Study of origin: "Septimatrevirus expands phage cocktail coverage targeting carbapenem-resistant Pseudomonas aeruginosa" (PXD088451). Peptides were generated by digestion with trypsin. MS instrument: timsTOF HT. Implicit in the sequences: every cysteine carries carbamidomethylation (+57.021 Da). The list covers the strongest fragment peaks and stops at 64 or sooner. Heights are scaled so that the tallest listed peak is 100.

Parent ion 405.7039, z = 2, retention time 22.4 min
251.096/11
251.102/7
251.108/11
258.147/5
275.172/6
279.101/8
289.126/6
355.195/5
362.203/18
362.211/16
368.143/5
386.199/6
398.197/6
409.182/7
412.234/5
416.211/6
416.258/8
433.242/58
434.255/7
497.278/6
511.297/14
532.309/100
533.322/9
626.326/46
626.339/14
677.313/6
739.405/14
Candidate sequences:
#1 DYVASQK, confident, 98%
PTMs: none
Formula: C35H55N9O13
Theoretical neutral mass: 809.3919 Da
Share of listed intensity explained: 51%
Bond coverage: 4 of 6
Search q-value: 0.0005
Order not fixed by the main ion series: D1-Y2, Q6-K7
Fragment matches: 275.17: y2 +QK, 362.20: y3 +S, 433.24: y4 +A, 532.31: y5 +V, 279.10: b2 +DY, 258.15: y2-NH3, 416.21: y4-NH3, 251.10: a2